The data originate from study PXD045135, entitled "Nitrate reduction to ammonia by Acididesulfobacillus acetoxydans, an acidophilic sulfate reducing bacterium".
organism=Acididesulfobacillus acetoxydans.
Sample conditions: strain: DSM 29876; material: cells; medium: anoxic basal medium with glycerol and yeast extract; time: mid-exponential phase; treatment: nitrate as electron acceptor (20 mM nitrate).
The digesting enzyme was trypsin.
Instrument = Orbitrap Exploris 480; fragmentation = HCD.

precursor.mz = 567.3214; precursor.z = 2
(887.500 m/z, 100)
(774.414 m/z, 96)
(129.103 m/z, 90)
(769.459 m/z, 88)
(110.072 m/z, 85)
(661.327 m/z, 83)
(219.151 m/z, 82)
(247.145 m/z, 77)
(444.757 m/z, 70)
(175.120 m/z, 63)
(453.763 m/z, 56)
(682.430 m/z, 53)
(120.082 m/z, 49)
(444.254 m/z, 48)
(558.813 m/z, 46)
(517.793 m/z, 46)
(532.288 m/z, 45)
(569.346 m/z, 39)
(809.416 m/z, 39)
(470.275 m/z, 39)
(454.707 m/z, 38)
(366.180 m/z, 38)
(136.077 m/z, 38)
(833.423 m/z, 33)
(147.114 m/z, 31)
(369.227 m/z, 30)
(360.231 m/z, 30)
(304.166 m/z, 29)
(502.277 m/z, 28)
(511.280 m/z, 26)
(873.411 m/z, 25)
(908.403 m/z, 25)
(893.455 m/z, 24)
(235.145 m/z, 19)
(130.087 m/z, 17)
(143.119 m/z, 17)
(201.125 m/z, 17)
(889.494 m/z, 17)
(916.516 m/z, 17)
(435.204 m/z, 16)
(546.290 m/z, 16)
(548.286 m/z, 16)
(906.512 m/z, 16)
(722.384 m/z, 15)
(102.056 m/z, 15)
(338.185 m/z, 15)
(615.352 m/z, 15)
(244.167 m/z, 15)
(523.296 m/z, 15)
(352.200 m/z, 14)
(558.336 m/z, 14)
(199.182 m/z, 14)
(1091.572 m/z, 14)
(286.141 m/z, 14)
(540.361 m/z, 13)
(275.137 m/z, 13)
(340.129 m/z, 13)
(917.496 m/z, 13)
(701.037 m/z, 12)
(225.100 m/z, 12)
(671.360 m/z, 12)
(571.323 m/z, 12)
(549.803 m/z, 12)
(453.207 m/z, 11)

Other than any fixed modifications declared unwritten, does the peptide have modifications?
Negative.

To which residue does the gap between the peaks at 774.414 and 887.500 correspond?
That is a gap of 113.086, so it matches leucine or isoleucine (L/I) (residue mass 113.084).

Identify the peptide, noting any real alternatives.
1) VFLIEKNDR [secure]

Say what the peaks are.
immonium E (102.056); immonium F (120.082); y1 (175.120); a2 (219.151); b2 (247.145); b3 (360.231); y7++ (444.254); y8++ (517.793); y4 (532.288); prec-NH3++ (558.813); y5 (661.327); y6 (774.414); y7 (887.500)